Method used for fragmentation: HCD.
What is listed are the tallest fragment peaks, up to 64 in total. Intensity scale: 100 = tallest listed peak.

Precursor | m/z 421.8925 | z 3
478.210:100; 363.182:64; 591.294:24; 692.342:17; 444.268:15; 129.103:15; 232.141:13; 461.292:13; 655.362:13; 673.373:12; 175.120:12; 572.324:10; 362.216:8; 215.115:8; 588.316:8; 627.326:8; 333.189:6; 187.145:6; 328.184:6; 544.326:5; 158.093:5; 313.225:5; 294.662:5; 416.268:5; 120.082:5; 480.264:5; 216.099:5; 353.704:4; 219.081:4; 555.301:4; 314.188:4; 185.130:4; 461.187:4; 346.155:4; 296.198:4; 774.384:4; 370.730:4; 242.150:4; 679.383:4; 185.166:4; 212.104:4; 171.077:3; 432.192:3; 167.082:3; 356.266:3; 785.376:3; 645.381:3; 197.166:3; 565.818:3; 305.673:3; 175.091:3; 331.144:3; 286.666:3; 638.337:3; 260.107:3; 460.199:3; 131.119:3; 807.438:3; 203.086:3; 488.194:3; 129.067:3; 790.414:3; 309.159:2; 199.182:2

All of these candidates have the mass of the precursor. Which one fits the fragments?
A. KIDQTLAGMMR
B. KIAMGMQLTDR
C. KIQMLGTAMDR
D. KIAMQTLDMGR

It's D: KIAMQTLDMGR. The matched b and y ions number 1 for A, 3 for B, 1 for C and 11 for D.

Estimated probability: 99%
Identified fragments: [(158.093, "y1-NH3"), (175.091, "int(AM-CO)"), (175.120, "y1"), (185.130, "int(IA)"), (203.086, "int(AM)"), (215.115, "y2-NH3"), (232.141, "y2"), (260.107, "int(MQ)"), (286.666, "b5^2"), (296.198, "b3-NH3"), (313.225, "b3"), (328.184, "b6-H2O^2"), (331.144, "int(AMQ)"), (346.155, "y3-NH3"), (363.182, "y3"), (416.268, "a4"), (432.192, "int(AMQT)"), (444.268, "b4"), (460.199, "y4-H2O"), (461.187, "y4-NH3"), (478.210, "y4"), (544.326, "a5"), (555.301, "b5-NH3"), (572.324, "b5"), (591.294, "y5"), (645.381, "a6"), (655.362, "b6-H2O"), (673.373, "b6"), (692.342, "y6")]